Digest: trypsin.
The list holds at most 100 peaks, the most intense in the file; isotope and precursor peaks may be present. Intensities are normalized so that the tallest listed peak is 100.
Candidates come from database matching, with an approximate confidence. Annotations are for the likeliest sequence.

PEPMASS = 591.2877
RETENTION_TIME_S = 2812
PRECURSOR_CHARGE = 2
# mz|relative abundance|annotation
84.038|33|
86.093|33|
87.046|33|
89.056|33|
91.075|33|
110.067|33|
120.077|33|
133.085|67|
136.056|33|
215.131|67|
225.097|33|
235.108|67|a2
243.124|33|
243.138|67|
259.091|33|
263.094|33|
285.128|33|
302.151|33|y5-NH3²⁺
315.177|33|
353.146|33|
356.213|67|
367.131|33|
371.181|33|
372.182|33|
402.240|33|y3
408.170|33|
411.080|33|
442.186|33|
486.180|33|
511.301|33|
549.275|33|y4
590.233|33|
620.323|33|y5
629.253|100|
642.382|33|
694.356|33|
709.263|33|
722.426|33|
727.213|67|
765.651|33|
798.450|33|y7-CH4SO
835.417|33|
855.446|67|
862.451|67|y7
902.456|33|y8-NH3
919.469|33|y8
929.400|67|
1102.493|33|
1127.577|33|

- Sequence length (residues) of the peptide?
  The peptide is 10 residues long.

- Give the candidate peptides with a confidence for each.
  DFGEIAM[Oxidation]LNR, 99%

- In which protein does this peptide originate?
  Polyamine aminopropyltransferase (speE, O25503, Helicobacter pylori), residues 38 to 47.

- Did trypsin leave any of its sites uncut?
  No.

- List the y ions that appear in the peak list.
  y3, y4, y5, y7 and y8.